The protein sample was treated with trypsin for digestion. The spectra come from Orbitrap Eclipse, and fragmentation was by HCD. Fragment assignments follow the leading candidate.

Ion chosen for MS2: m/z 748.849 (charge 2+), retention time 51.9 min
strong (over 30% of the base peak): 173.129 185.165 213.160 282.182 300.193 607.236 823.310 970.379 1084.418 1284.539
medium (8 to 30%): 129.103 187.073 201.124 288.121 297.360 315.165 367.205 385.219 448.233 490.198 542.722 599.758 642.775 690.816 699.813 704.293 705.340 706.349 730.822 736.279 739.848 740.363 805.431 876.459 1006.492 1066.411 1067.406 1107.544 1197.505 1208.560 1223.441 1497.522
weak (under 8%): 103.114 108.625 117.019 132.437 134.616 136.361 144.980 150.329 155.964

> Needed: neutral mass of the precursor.
1495.683 Da, from (m/z − 1.00728) × 2.

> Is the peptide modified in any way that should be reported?
Yes, list cysteinylation on C9.

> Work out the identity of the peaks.
385.219 y3 +HTK | 607.236 y4 +C[Cysteinyl] | 736.279 y5 +E | 823.310 y6 +S | 970.379 y7 +F | 1084.418 y8 +N | 1197.505 y9 +L | 1284.539 y10 +S | 642.775 y10++ | 213.160 b2 +VL | 300.193 b3 +S | 129.103 y1-H2O | 1066.411 y8-H2O | 282.182 b3-H2O | 185.165 a2 | 739.848 prec-H2O++ | 173.129 internal LS-CO | 201.124 internal LS | 315.165 internal SLN

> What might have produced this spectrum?
VLSLNFSEC[Cysteinyl]HTK [high]

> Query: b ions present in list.
b2 and b3.

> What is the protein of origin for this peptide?
Ras GTPase-activating protein-binding protein 2 (G3BP2, Q9UN86), residues 65 to 76.

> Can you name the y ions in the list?
y3, y4, y5, y6, y7, y8, y9 and y10.